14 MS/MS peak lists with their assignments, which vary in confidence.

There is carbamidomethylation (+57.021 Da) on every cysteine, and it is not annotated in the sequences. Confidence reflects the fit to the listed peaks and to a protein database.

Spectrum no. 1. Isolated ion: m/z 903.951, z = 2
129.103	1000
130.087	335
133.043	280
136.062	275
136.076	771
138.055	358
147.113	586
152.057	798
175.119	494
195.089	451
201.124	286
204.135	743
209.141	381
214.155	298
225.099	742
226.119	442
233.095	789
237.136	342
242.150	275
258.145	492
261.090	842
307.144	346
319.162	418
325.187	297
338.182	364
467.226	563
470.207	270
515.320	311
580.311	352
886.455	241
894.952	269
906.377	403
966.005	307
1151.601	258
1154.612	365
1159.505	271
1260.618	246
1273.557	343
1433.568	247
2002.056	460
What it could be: {"HGFSNITGIDYSPSAIK": "90%"}
Marked peaks: y1 (147.113), y5 (515.320), y11 (1151.601), b2 (195.089), y1-18 (129.103), y1-17 (130.087), prec-18^2+ (894.952), Imm-Y (136.076)

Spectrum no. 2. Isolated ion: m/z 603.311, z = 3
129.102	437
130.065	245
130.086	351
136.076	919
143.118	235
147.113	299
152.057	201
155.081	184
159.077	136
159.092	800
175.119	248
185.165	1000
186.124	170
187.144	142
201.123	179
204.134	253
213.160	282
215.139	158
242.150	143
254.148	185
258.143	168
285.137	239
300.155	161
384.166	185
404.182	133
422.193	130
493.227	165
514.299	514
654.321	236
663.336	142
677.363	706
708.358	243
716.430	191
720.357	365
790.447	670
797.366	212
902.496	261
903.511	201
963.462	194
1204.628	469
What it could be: {"HFHALGGWGELQNTIK": "99%"}
Marked peaks: y1 (147.113), y6 (716.430), y8 (902.496), b2 (285.137), b3 (422.193), b4 (493.227), b6 (663.336), b7 (720.357), b9 (963.462), y1-18 (129.102), y1-17 (130.086), b3-18 (404.182), int(ALG) (242.150), int(GEL) (300.155), Imm-W (159.092)

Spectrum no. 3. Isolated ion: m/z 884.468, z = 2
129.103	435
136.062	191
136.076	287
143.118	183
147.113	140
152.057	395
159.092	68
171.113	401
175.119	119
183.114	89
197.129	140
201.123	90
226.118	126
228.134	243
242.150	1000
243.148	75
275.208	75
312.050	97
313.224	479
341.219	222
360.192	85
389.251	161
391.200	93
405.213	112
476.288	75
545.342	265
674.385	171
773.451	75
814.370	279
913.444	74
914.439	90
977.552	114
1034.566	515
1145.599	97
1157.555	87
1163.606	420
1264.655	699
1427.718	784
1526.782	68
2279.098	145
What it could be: {"LGAVYTEGGFVEGVNKK": "99%"}
Marked peaks: y1 (147.113), y2 (275.208), y3 (389.251), y5 (545.342), y6 (674.385), y7 (773.451), y9 (977.552), y10 (1034.566), y11 (1163.606), y12 (1264.655), y13 (1427.718), y14 (1526.782), b2 (171.113), b3 (242.150), b4 (341.219), y1-18 (129.103), y11-18 (1145.599), a2 (143.118), a4 (313.224), int(GAV) (228.134), int(GAVY) (391.200), Imm-Y (136.076)

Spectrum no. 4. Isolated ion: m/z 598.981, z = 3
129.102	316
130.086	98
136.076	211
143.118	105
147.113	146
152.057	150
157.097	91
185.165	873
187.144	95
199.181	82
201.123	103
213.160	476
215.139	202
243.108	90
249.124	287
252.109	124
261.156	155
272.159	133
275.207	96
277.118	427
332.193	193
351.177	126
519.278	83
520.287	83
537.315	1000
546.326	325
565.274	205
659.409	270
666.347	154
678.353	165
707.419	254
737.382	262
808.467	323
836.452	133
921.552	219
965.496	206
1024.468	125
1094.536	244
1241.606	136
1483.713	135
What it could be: {"VLVGANFEEVAFDEKK": "99%"}
Marked peaks: y1 (147.113), y2 (275.207), y4 (519.278), y5 (666.347), y6 (737.382), y7 (836.452), y8 (965.496), y9 (1094.536), y10 (1241.606), y13 (1483.713), b2 (213.160), y1-18 (129.102), y1-17 (130.086), a2 (185.165), int(GAN) (243.108)

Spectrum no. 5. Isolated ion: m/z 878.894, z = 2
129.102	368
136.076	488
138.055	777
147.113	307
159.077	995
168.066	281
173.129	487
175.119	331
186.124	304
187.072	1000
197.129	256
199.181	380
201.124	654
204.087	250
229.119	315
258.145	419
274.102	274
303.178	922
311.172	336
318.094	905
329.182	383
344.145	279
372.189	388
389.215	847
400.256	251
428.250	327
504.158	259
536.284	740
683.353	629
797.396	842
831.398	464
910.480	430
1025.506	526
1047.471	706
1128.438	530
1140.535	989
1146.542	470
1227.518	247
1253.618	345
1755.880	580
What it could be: {"DASDDLDDLNFFNQK": "90%"}
Marked peaks: y1 (147.113), y3 (389.215), y4 (536.284), y5 (683.353), y6 (797.396), y7 (910.480), y8 (1025.506), y9 (1140.535), y10 (1253.618), b2 (187.072), b3 (274.102), b5 (504.158), y1-18 (129.102), y2-17 (258.145), y3-17 (372.189), a2 (159.077), int(DL-28) (201.124), int(DL) (229.119), int(SDD) (318.094), int(DDL) (344.145)

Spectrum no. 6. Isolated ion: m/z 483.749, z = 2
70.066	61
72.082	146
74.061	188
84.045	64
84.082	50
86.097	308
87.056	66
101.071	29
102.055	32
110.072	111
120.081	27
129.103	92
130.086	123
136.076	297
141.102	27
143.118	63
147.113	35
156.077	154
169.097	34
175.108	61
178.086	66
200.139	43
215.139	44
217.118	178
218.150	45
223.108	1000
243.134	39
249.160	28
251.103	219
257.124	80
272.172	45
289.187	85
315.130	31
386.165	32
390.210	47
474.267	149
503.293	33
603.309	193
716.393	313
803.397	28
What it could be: {"SYLGNGDLK": "50%"}
Marked peaks: y1 (147.113), y6 (603.309), y7 (716.393), b2 (251.103), y1-18 (129.103), y1-17 (130.086), a2 (223.108), Imm-K-17 (84.082), Imm-L/I (86.097), Imm-N (87.056), Imm-Y (136.076)

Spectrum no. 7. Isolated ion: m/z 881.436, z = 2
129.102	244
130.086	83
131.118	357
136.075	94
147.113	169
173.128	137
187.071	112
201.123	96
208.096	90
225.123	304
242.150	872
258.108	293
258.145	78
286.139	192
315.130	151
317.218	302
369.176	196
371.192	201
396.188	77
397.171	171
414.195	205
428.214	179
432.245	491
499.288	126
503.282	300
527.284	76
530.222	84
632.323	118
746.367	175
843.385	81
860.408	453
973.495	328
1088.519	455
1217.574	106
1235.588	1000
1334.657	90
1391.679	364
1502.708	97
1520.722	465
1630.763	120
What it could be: {"QEIGVFEAK[GG]NCQPK": "35%"}
Marked peaks: y1 (147.113), y8 (1088.519), y9 (1235.588), y10 (1334.657), y11 (1391.679), b2 (258.108), b3 (371.192), b4 (428.214), b5 (527.284), y1-18 (129.102), y1-17 (130.086), y9-18 (1217.574), a5 (499.288)

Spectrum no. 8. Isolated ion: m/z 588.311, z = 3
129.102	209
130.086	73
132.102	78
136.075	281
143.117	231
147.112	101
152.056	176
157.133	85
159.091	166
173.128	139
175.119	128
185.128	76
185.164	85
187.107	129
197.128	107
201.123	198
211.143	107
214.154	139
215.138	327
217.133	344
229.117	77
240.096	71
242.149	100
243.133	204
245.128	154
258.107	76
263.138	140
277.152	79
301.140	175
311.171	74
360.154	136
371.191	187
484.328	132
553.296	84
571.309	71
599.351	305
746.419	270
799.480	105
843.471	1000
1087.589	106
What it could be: no confident match

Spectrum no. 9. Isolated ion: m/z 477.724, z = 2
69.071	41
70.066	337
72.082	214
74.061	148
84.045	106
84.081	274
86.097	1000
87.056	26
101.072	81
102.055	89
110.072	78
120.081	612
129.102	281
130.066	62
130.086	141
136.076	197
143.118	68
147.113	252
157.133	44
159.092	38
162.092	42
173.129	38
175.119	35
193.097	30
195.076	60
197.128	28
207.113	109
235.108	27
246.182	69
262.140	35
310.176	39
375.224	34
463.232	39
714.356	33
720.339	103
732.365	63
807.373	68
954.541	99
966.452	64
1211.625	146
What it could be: {"FSSEELDK": "85%"}
Marked peaks: y1 (147.113), y2 (262.140), y3 (375.224), y6 (720.339), y7 (807.373), b2 (235.108), y1-18 (129.102), y1-17 (130.086), a2 (207.113), Imm-E-18 (84.045), Imm-K-17 (84.081), Imm-L/I (86.097), Imm-E (102.055), Imm-F (120.081)

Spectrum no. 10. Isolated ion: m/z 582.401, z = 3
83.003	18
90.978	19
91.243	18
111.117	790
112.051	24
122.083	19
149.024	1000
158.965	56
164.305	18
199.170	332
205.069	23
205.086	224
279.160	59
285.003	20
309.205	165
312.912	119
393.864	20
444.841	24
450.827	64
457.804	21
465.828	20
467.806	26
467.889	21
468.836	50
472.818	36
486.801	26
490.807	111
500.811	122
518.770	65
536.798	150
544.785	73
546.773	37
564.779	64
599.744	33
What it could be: not identified

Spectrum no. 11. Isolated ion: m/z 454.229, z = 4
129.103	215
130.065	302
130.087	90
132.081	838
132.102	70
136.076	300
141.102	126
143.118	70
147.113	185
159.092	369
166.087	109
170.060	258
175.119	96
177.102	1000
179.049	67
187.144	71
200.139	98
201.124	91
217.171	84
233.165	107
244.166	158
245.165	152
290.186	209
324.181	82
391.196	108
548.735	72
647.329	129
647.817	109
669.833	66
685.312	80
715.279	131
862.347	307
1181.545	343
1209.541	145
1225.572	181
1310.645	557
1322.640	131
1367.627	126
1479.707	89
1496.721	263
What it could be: unassigned

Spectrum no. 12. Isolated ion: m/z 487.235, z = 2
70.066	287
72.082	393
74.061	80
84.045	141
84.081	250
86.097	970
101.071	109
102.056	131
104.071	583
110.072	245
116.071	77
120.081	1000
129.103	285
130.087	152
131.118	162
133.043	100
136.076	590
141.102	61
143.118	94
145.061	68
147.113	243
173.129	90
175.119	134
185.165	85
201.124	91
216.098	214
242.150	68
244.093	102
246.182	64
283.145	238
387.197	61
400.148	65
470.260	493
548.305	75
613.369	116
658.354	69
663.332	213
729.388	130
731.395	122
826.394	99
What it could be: {"FYDSNTVK": "90%"}
Marked peaks: y1 (147.113), y2 (246.182), y5 (548.305), y6 (663.332), y7 (826.394), y1-18 (129.103), y1-17 (130.087), a2 (283.145), Imm-V (72.082), Imm-T (74.061), Imm-K-17 (84.081), Imm-F (120.081), Imm-Y (136.076)

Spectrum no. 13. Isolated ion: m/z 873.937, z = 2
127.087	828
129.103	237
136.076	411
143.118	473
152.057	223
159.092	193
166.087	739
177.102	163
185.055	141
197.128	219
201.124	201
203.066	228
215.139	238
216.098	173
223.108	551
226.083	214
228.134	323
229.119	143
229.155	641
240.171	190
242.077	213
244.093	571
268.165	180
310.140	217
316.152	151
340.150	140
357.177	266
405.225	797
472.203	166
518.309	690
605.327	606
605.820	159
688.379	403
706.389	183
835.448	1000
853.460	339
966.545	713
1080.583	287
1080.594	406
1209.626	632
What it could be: no peptide assigned

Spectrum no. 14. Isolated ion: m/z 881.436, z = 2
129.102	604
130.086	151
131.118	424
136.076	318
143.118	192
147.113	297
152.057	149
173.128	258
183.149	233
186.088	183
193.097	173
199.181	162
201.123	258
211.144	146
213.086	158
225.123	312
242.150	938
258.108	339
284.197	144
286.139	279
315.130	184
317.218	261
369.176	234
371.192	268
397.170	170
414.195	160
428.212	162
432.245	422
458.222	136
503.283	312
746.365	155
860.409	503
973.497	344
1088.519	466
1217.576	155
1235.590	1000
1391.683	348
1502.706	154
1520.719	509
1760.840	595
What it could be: {"QEIVGFEAK[GG]NCQPK": "55%"}
Marked peaks: y1 (147.113), y8 (1088.519), y9 (1235.590), y11 (1391.683), b2 (258.108), b3 (371.192), y1-18 (129.102), y1-17 (130.086), y9-18 (1217.576)

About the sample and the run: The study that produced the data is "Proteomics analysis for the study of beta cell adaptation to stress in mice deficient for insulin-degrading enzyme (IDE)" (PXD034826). Taxon: Mus musculus. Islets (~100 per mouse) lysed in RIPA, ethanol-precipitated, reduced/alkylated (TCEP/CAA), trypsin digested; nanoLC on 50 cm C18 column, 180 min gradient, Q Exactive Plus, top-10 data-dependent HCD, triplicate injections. Enzyme used for proteolysis: trypsin. Charge deconvolution was applied to those fragments whose charge was readable.